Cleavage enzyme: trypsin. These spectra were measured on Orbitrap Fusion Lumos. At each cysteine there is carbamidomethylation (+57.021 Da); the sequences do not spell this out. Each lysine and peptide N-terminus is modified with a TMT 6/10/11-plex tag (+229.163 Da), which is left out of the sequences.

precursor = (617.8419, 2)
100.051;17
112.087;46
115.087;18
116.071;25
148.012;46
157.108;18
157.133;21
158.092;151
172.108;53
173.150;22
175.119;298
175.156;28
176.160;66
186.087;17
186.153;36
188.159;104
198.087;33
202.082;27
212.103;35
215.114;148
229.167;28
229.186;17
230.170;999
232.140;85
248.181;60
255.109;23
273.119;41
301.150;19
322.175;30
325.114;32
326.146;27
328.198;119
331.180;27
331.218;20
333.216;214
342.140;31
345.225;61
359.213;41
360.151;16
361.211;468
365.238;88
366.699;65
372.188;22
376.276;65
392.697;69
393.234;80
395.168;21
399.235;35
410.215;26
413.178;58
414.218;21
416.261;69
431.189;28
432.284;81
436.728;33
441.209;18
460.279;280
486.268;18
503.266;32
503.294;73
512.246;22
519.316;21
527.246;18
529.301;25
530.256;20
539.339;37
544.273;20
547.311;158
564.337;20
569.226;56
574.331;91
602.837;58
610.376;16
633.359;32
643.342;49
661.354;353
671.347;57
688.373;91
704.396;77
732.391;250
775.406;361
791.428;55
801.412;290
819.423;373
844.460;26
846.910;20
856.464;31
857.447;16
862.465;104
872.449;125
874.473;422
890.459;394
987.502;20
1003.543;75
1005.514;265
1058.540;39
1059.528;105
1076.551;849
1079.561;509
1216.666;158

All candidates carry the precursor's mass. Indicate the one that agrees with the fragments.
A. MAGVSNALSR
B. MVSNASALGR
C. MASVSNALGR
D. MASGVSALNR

Candidate B.

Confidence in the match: confident
Fragment matches: 112.087 R-NH3 immonium, 157.108 y1-H2O, 158.092 y1-NH3, 175.119 y1, 186.087 int. NA, 202.082 int. SN, 215.114 y2-NH3, 230.170 whole tag, 232.140 y2, 255.109 int. SNA-H2O, 273.119 int. SNA, 301.150 int. VSN, 328.198 y3-NH3, 333.216 a1, 345.225 y3, 360.151 int. SNAS, 361.211 b1, 372.188 int. VSNA, 399.235 y4-NH3, 416.261 y4, 432.284 a2, 460.279 b2, 486.268 y5-NH3, 503.294 y5, 519.316 a3, 529.301 b3-H2O, 547.311 b3, 574.331 y6, 633.359 a4, 643.342 b4-H2O, 661.354 b4, 671.347 y7-NH3, 688.373 y7, 704.396 a5, 732.391 b5, 775.406 y8, 791.428 a6, 801.412 b6-H2O, 819.423 b6, 856.464 y9-H2O, 857.447 y9-NH3, 862.465 a7, 872.449 b7-H2O, 874.473 y9, 890.459 b7, 1003.543 b8